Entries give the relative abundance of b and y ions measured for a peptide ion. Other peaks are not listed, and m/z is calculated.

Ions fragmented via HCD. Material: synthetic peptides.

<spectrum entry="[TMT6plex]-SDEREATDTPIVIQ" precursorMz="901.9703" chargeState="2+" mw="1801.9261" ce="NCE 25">
<m_z>147.076 260.160 359.229 432.229 561.272 567.267 569.366 617.791 666.317 670.413 722.859 772.394 828.936 846.415 1133.527 1234.575 1371.711 1444.712 1543.780 1656.864</m_z>
<RelativeIntensity>15 19 4 13 2 22 6 5 3 9 37 100 83 1 10 3 3 3 4 1</RelativeIntensity>
<ion>"y1" "y2" "y3" "b2" "b3" "b8²⁺" "y5" "b9²⁺" "b10²⁺" "y6" "b11²⁺" "b12²⁺" "b13²⁺" "b5" "b8" "b9" "y12" "b11" "b12" "b13"</ion>
</spectrum>

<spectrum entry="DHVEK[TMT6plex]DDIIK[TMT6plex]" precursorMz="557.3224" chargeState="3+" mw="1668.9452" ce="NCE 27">
<m_z>253.093 352.162 376.276 419.735 477.248 481.204 489.360 534.762 591.304 595.381 602.444 647.846 659.903 709.437 717.471 832.498</m_z>
<RelativeIntensity>71 34 34 28 30 10 44 58 55 28 26 14 86 100 15 11</RelativeIntensity>
<ion>"b2" "b3" "y1" "b5²⁺" "b6²⁺" "b4" "y2" "b7²⁺" "b8²⁺" "y6²⁺" "y3" "b9²⁺" "y7²⁺" "y8²⁺" "y4" "y5"</ion>
</spectrum>

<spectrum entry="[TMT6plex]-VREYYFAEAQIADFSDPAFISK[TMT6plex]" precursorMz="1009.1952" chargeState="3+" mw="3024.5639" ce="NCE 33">
<m_z>376.276 446.279 463.308 544.292 576.392 579.811 644.332 679.851 723.460 743.880 794.497 800.422 835.941 891.550 893.454 1006.577 1068.018 1093.609 1158.615 1240.677 1287.657 1358.694 1426.742 1486.753</m_z>
<RelativeIntensity>25 5 57 8 44 8 40 40 40 71 9 9 6 100 31 7 6 15 6 6 20 7 9 17</RelativeIntensity>
<ion>"y1" "y6²⁺" "y2" "b6²⁺" "y3" "b7²⁺" "b8²⁺" "b9²⁺" "y4" "b10²⁺" "y5" "b11²⁺" "b12²⁺" "y6" "b13²⁺" "y7" "b16²⁺" "y8" "b7" "y9" "b8" "b9" "y11" "b10"</ion>
</spectrum>

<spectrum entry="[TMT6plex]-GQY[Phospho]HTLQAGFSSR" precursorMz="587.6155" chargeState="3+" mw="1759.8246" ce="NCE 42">
<m_z>175.119 262.151 287.192 349.183 398.173 415.250 448.697 505.239 553.273 569.268 624.310 658.280 752.369 795.339 865.453 966.500</m_z>
<RelativeIntensity>82 15 17 16 100 76 66 6 52 9 72 73 63 14 42 21</RelativeIntensity>
<ion>"y1" "y2" "b1" "y3" "b4²⁺" "b2" "b5²⁺" "b6²⁺" "y5" "b7²⁺" "y6" "b3" "y7" "b4" "y8" "y9"</ion>
</spectrum>

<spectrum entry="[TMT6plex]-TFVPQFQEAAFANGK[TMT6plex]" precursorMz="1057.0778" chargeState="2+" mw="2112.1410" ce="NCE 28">
<m_z>331.218 376.276 433.297 478.286 547.340 577.355 618.377 765.446 768.904 802.466 818.438 836.483 907.520 949.534 1036.562 1077.593 1164.621 1206.636 1277.673 1311.689 1348.710 1495.778 1536.801 1566.815 1635.869</m_z>
<RelativeIntensity>8 3 7 26 8 100 9 8 11 5 2 8 7 4 6 4 5 4 3 5 3 2 41 1 2</RelativeIntensity>
<ion>"b1" "y1" "y2" "b2" "y3" "b3" "y4" "y5" "y12²⁺" "b5" "y13²⁺" "y6" "y7" "b6" "y8" "b7" "y9" "b8" "b9" "y10" "b10" "b11" "y12" "b12" "y13"</ion>
</spectrum>

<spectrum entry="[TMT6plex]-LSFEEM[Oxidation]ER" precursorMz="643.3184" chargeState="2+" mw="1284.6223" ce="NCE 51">
<m_z>175.119 304.162 343.254 430.286 577.355 706.397 835.440</m_z>
<RelativeIntensity>100 24 55 80 38 36 7</RelativeIntensity>
<ion>"y1" "y2" "b1" "b2" "b3" "b4" "b5"</ion>
</spectrum>

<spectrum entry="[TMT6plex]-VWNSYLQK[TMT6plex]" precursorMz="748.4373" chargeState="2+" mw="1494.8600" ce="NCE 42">
<m_z>329.239 376.276 504.334 515.318 617.418 629.361 716.393 780.482 867.514 879.456 981.557 992.540 1120.599 1167.636</m_z>
<RelativeIntensity>100 48 36 26 24 25 26 9 9 16 8 8 2 7</RelativeIntensity>
<ion>"b1" "y1" "y2" "b2" "y3" "b3" "b4" "y4" "y5" "b5" "y6" "b6" "b7" "y7"</ion>
</spectrum>

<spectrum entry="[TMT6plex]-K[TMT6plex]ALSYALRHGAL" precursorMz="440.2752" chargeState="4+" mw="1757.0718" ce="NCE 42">
<m_z>132.102 203.139 294.218 329.736 386.278 397.219 429.794 454.627 500.313 511.326 519.321 546.845 553.320 587.428 603.387 658.465 666.405 681.437 737.442 771.549 858.581 900.505 987.537 1021.645 1092.682</m_z>
<RelativeIntensity>31 7 25 53 73 8 100 36 5 56 8 56 13 5 21 1 11 4 10 3 5 1 3 3 3</RelativeIntensity>
<ion>"y1" "y2" "b1²⁺" "b2²⁺" "b3²⁺" "y4" "b4²⁺" "b8³⁺" "b9³⁺" "b5²⁺" "b10³⁺" "b6²⁺" "y5" "b1" "b7²⁺" "b2" "y6" "b8²⁺" "y7" "b3" "b4" "y8" "y9" "b5" "b6"</ion>
</spectrum>

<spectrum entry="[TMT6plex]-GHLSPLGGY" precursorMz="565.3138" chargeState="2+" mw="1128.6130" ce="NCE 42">
<m_z>182.081 239.103 287.192 296.124 312.687 361.213 409.208 424.251 506.261 537.335 624.367 721.419 834.503 891.525 948.546</m_z>
<RelativeIntensity>27 11 15 2 51 19 2 100 4 41 52 3 1 2 1</RelativeIntensity>
<ion>"y1" "y2" "b1" "y3" "b4²⁺" "b5²⁺" "y4" "b2" "y5" "b3" "b4" "b5" "b6" "b7" "b8"</ion>
</spectrum>

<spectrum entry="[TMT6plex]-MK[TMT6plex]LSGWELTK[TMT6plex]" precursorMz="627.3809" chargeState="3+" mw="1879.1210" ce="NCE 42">
<m_z>359.738 361.211 376.276 416.280 459.796 477.323 488.307 581.346 581.837 590.407 645.868 702.410 718.469 719.450 752.934 760.466 831.553 905.529 918.585 962.551 975.606 1049.583 1161.685 1162.667 1290.728 1403.812</m_z>
<RelativeIntensity>38 36 81 29 37 96 58 48 19 67 100 19 27 51 5 12 12 15 12 24 22 28 12 16 19 4</RelativeIntensity>
<ion>"b2²⁺" "b1" "y1" "b3²⁺" "b4²⁺" "y2" "b5²⁺" "b6²⁺" "y8²⁺" "y3" "b7²⁺" "b8²⁺" "b2" "y4" "b9²⁺" "y9²⁺" "b3" "y5" "b4" "y6" "b5" "y7" "b6" "y8" "b7" "b8"</ion>
</spectrum>

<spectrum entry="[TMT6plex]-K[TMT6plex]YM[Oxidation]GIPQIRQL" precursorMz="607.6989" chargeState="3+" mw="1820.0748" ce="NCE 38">
<m_z>294.218 375.749 377.732 449.267 477.778 529.346 534.320 646.875 657.404 754.457 924.562</m_z>
<RelativeIntensity>27 27 18 9 27 9 55 27 9 100 18</RelativeIntensity>
<ion>"b1²⁺" "b2²⁺" "y6²⁺" "b3²⁺" "b4²⁺" "y4" "b5²⁺" "b7²⁺" "y5" "y6" "y8"</ion>
</spectrum>

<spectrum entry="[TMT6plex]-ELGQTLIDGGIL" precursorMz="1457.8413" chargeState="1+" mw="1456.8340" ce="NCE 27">
<m_z>359.213 472.297 529.318 657.377 758.425 871.509 984.593 1099.620 1156.641 1213.663 1326.747</m_z>
<RelativeIntensity>4 9 4 15 20 37 51 100 17 24 63</RelativeIntensity>
<ion>"b1" "b2" "b3" "b4" "b5" "b6" "b7" "b8" "b9" "b10" "b11"</ion>
</spectrum>

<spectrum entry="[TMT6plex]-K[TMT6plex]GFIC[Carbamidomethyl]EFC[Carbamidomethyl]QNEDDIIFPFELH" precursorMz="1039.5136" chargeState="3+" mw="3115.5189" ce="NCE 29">
<m_z>156.077 269.161 294.218 396.263 398.203 452.805 532.820 545.272 587.428 597.341 642.325 670.875 750.891 789.393 814.920 871.942 902.477 904.602 936.463 993.976 1015.561 1051.490 1064.633 1108.032 1130.588 1164.574 1193.675 1238.108 1245.615 1340.744 1360.169 1374.658 1424.690 1481.232 1488.701</m_z>
<RelativeIntensity>85 36 1 3 13 7 6 5 4 20 100 19 18 47 20 17 14 3 20 20 9 66 2 52 6 65 3 48 5 3 1 2 5 5 2</RelativeIntensity>
<ion>"y1" "y2" "b1²⁺" "b3²⁺" "y3" "b4²⁺" "b5²⁺" "y4" "b1" "b6²⁺" "y5" "b7²⁺" "b8²⁺" "y6" "b9²⁺" "b10²⁺" "y7" "b4" "b11²⁺" "b12²⁺" "y8" "b13²⁺" "b5" "b14²⁺" "y9" "b15²⁺" "b6" "b16²⁺" "y10" "b7" "b18²⁺" "y11" "b19²⁺" "b20²⁺" "y12"</ion>
</spectrum>